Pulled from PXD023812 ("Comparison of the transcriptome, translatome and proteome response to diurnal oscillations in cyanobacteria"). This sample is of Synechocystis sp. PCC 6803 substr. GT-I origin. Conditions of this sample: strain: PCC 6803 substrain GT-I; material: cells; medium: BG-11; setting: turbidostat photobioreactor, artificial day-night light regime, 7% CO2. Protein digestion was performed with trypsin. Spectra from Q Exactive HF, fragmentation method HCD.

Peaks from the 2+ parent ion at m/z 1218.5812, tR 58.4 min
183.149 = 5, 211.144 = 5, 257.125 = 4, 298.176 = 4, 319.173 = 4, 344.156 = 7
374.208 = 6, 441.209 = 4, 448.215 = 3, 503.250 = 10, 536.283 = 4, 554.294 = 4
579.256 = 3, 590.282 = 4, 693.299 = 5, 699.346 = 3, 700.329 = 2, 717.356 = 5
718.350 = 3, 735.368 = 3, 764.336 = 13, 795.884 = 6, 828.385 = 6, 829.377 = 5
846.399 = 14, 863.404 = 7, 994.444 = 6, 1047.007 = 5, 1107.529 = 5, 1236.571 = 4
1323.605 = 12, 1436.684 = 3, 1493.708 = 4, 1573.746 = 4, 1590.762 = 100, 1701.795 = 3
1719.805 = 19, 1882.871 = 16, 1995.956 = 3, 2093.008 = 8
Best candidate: AGQSPIYEPGLSELMVANMESGR (prob. 99%)
PTMs: none | Formula: C103H166N28O36S2 | Monoisotopic mass: 2435.1461 Da | Error: +0.7 ppm | Backbone bonds with an ion: 18 of 22 | Protein: UDP-glucose 6-dehydrogenase (slr1299, P72834) | Protein positions: 41-63 | Organism: Synechocystis sp. | Observed mass: 2435.148 Da
Peaks accounted for: PI-CO internal (183.149); PI internal (211.144); b3 (257.125); SPI internal (298.176); y3 (319.173); b4 (344.156); PIY internal (374.208); b5 (441.209); y4 (448.215); PIYE internal (503.250); b6-H2O (536.283); b6 (554.294); y5 (579.256); y6 (693.299); b7-H2O (699.346); b7-NH3 (700.329); b7 (717.356); y7 (764.336); y15 2+ (795.884); b8-H2O (828.385); b8-NH3 (829.377); b8 (846.399); y8 (863.404); y9 (994.444); y19 2+ (1047.007); y10 (1107.529); y11 (1236.571); y12 (1323.605); y13 (1436.684); y14 (1493.708); b15 (1573.746); y15 (1590.762); y16-H2O (1701.795); y16 (1719.805); y17 (1882.871); y18 (1995.956); y19 (2093.008)